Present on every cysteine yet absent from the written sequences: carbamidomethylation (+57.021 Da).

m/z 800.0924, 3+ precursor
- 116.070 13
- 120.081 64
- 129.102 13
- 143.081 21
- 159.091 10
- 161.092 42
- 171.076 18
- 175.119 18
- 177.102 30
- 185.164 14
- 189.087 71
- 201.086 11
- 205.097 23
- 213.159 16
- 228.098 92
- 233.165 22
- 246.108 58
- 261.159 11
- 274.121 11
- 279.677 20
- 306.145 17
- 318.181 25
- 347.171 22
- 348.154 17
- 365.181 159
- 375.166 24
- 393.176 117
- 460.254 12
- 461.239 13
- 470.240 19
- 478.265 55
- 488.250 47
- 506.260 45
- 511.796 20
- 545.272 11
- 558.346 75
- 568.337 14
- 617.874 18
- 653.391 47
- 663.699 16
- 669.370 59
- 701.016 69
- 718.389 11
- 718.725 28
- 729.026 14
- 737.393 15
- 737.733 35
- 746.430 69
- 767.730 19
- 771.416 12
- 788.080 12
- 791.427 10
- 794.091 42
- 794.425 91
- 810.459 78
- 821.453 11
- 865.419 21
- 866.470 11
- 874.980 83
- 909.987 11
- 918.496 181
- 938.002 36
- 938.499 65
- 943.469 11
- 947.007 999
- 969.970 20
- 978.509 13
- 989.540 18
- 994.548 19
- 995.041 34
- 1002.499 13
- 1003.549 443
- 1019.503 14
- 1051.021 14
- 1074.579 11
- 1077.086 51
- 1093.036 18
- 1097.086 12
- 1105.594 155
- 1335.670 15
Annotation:
- 120.081: imm. F
- 159.091: imm. W
- 161.092: a2
- 171.076: b2-H2O
- 175.119: y1
- 177.102: int GF-CO
- 185.164: int VI-CO
- 189.087: b2
- 205.097: int GF
- 213.159: int VI
- 228.098: b3-H2O
- 233.165: int FL-CO
- 246.108: b3
- 261.159: int FL
- 279.677: y4^2
- 306.145: int TGF
- 318.181: int GFL
- 365.181: a4
- 375.166: b4-H2O
- 393.176: b4
- 478.265: a5
- 488.250: b5-H2O
- 506.260: b5
- 511.796: y8^2
- 545.272: b6-H2O
- 558.346: y4
- 568.337: y9^2
- 617.874: y10^2
- 653.391: y11^2
- 718.389: y18^3
- 746.430: y12^2
- 794.091: prec-H2O^3
- 794.425: prec-H2O^3 isotope
- 810.459: y13^2
- 866.470: y14-NH3^2
- 874.980: y14^2
- 909.987: y15-NH3^2
- 918.496: y15^2
- 938.002: y16-H2O^2
- 938.499: y16-NH3^2
- 947.007: y16^2
- 994.548: y17-H2O^2
- 995.041: y17-NH3^2
- 1003.549: y17^2
- 1077.086: y18^2
- 1097.086: y19-NH3^2
- 1105.594: y19^2
Proposed peptides:
- STGFLGSEQWAVIHIVDQRVR [very high]
Elemental formula: C107H168N32O31; Error: +0.0 ppm; Measured neutral mass: 2397.255 Da; Order not fixed by the main ion series: S1-T2, H14-D17, Q18-V20

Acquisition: Conditions of this sample: run type: standard. Fragmentation = HCD. The sample consists of synthetic peptides.